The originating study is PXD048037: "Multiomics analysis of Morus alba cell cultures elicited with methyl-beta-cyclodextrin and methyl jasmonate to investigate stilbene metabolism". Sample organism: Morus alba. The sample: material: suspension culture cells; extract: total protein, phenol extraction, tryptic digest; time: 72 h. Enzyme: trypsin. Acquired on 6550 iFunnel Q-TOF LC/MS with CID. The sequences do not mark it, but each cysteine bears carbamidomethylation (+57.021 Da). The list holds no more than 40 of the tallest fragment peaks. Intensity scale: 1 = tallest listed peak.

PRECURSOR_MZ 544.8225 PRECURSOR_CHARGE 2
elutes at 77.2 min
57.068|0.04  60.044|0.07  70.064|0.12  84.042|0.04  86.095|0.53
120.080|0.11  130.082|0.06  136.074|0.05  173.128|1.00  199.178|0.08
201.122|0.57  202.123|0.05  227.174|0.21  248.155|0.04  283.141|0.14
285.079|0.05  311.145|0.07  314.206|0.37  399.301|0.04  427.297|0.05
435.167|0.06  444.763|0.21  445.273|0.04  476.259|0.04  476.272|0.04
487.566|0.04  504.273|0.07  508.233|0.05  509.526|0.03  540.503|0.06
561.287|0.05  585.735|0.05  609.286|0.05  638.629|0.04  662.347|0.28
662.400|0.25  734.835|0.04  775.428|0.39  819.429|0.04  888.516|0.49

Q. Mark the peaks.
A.
60.04	a(1)
86.10	imm(L/I)
173.13	a(2)
201.12	b(2)
202.12	b(2)+i
227.17	internal-II
314.21	b(3)
427.30	b(4)
444.76	y(7)(2+)
476.27	y(4)
662.35	y(5)
775.43	y(6)
888.52	y(7)

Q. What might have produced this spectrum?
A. SIILWDLTK - 0.95

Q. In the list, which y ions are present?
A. y4, y5, y6 and y7.

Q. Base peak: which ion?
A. You are looking at a(2) at m/z 173.128, which corresponds to the first 2 residues (SI), charge 1+, minus CO.

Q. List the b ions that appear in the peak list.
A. b2, b3 and b4.